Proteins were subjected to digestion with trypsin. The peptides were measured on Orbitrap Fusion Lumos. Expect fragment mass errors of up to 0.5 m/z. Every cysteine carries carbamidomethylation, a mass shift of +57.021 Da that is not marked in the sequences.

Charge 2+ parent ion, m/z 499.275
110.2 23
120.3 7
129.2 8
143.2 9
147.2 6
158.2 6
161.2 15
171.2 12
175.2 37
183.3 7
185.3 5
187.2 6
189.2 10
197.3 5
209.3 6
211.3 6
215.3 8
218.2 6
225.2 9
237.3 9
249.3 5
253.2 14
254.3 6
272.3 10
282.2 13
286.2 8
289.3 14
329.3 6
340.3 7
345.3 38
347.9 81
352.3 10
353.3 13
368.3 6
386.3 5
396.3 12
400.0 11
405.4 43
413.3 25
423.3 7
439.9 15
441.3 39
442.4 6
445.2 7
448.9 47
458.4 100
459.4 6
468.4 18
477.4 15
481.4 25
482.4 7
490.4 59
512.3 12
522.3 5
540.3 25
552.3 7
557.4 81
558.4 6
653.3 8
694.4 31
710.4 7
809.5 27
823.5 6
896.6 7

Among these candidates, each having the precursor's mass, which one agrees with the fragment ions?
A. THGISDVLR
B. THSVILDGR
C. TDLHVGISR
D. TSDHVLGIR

D; TSDHVLGIR.

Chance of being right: 99%
Peak labels: 110.2 -> immonium H, 158.2 -> y1-17, 161.2 -> a2, 171.2 -> b2-18, 175.2 -> y1, 189.2 -> b2, 286.2 -> b3-18, 345.3 -> y3, 347.9 -> y6^2+, 396.3 -> y7-18^2+, 405.4 -> y7^2+, 423.3 -> b4-18, 441.3 -> b4, 442.4 -> b4 M+1, 448.9 -> y8^2+, 458.4 -> y4, 459.4 -> y4 M+1, 490.4 -> prec-18^2+, 512.3 -> a5, 522.3 -> b5-18, 540.3 -> b5, 557.4 -> y5, 558.4 -> y5 M+1, 653.3 -> b6, 694.4 -> y6, 710.4 -> b7, 809.5 -> y7, 823.5 -> b8, 896.6 -> y8